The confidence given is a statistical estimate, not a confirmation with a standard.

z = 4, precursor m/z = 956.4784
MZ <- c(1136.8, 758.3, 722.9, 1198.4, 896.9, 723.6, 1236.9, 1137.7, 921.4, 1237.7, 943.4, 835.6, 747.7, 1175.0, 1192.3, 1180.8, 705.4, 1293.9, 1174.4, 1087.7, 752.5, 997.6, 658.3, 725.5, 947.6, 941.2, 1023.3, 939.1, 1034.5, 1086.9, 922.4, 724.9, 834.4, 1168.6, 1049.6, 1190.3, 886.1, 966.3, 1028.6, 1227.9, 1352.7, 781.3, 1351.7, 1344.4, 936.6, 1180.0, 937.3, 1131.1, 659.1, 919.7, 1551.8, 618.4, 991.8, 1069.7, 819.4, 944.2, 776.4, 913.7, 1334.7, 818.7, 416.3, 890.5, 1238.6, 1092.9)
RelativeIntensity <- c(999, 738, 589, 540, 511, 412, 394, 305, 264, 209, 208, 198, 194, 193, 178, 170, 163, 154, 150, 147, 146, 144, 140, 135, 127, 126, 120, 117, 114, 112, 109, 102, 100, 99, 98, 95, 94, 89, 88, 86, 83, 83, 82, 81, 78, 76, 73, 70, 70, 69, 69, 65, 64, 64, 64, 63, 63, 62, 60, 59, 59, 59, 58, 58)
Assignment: [TMTpro]-YAESQK[TMTpro]EPQTC[Carbamidomethyl]NQVSLNTSQSESSDLAGR
Posterior probability: 0.99
Modifications: a TMTpro tag on the N-terminus, a TMTpro tag on K6 and carbamidomethylation on C11
Intensity explained: 39%
Protein: Bridge-like lipid transfer protein family member 3B (BLTP3B, A0JNW5)
Position in protein: 734-762
Taxon: Homo sapiens
Order taken from the database: Y1-E7, P8-Q9, Q13-V14, S15-L16, S24-D25, L26-R29
Fragment matches: 416.3 is y4; 618.4 is y6; 705.4 is y7; 722.9 is b7^2; 776.4 is y15^2; 834.4 is y8; 835.6 is b9^2; 886.1 is b10^2; 921.4 is y9; 922.4 is y9 isotope; 966.3 is b11^2; 1023.3 is b12^2; 1049.6 is y10; 1136.8 is b14^2 or y11; 1190.3 is y22^2; 1227.9 is b16-H2O^2; 1236.9 is b16^2; 1293.9 is b17^2; 1334.7 is y13-NH3; 1344.4 is b18^2; 1351.7 is y13; 1352.7 is y13 isotope; 1551.8 is y15

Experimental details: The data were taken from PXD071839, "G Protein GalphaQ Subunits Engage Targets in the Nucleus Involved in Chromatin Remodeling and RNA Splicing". The sample comes from Homo sapiens. Experimental condition: strain: HEK293A; material: cells; extract: streptavidin pulldown of biotinylated proteins; multiplexed conditions: Galphaq(Q209L)-TurboID, Galphaq(wild type)-TurboID, TurboID-CaaX control. Digestion protease: trypsin. The instrument in this experiment was Orbitrap Fusion; ions were fragmented by CID. Low-resolution MS/MS; allow 0.5 m/z on fragment masses.